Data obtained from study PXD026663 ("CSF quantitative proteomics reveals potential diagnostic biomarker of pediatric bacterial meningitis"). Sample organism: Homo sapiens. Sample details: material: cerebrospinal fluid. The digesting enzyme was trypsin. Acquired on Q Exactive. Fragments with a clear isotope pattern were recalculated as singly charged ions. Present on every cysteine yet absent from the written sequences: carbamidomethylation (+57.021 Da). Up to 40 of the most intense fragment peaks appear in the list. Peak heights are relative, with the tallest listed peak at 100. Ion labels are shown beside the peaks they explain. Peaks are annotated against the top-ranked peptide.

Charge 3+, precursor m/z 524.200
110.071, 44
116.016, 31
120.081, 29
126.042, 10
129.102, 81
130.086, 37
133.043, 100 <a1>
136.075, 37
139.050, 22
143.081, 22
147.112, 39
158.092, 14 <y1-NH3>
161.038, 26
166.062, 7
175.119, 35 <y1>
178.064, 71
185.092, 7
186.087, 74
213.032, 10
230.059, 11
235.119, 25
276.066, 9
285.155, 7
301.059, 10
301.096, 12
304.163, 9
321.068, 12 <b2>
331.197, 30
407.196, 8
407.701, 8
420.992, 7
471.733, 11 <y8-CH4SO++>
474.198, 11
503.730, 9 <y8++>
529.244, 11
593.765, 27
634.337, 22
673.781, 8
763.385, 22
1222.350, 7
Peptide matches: {"CCEDGM[Oxidation]RENPMR": "tentative, 55%", "CCEDGMRENPM[Oxidation]R": "doubtful, 35%"}
Source protein: Complement C3 (C3, P01024) | Location: 693-704 | Species: Homo sapiens | Neutral mass: 1569.578 Da